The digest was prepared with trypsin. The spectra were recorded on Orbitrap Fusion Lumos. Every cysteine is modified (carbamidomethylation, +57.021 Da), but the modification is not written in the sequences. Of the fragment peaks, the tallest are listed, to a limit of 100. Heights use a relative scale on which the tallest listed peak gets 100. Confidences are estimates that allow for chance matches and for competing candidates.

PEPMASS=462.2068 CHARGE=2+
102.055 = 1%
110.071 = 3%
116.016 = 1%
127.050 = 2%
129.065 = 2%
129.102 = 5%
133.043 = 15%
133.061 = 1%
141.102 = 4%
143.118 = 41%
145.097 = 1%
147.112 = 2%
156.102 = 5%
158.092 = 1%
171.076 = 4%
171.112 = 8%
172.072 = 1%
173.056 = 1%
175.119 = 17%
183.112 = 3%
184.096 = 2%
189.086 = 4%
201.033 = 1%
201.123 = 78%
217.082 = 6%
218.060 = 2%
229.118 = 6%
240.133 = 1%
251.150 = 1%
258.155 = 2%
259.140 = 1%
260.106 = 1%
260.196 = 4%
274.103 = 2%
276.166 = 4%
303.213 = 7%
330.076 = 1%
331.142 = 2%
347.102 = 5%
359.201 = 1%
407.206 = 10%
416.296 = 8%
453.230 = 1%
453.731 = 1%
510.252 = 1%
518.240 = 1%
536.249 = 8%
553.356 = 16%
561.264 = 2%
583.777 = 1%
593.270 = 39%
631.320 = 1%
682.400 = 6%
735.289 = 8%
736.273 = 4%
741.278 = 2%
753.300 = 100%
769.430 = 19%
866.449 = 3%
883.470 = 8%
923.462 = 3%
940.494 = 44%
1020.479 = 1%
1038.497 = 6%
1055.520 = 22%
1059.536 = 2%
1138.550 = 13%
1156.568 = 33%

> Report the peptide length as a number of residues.
8 amino acid residues.

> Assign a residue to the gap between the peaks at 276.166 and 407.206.
That is a gap of 131.040, so it matches methionine (M) (residue mass 131.040).

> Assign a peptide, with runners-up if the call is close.
1. AVCGEMTR, probability 99%

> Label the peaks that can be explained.
immonium E 102.055 | immonium C(cam) 133.043 | a2 143.118 | y1-NH3 158.092 | b2 171.112 | y1 175.119 | internal CG 218.060 | y2-H2O 258.155 | y2-NH3 259.140 | internal VC 260.106 | y2 276.166 | b3 331.142 | internal CGE 347.102 | y3 407.206 | y4-H2O 518.240 | y4 536.249 | y5 593.270 | y6-H2O 735.289 | y6-NH3 736.273 | y6 753.300

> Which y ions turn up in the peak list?
y1, y2, y3, y4, y5 and y6.

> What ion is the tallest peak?
m/z 753.300 represents y6, namely the last 6 residues (CGEMTR), charge 1+.

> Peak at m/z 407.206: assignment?
The peak at m/z 407.206 is y3: the last 3 residues (MTR), charge 1+.